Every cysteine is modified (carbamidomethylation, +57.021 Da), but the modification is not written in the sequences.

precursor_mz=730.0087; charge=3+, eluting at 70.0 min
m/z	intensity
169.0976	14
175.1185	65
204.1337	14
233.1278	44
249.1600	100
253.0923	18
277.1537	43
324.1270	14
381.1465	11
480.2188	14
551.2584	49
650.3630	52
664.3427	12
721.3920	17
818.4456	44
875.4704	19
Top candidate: DHAGVALTEGSDCGPAGTGFLR
Certainty: 99%
Modifications: only the fixed ones
Calculated monoisotopic mass: 2187.0015 Da
Matched intensity: 62%
Bonds covered: 11 of 21
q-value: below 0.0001
Precursor neutral mass: 2187.004 Da
Residues the ladder does not order: D1-H2, T8-C13, G17-L21
Matched peaks:
- y1, 175.1185
- y6, 650.3630
- y7, 721.3920
- y8, 818.4456
- y9, 875.4704
- b2, 253.0923
- b3, 324.1270
- b4, 381.1465
- b5, 480.2188
- b6, 551.2584
- b7, 664.3427
- PA internal, 169.0976

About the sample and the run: Origin (species): Microbacterium sp. LEw-1055. Experimental condition: strain: Viu22. The proteins underwent trypsin digestion. Tandem mass spectra were obtained on Q Exactive HF.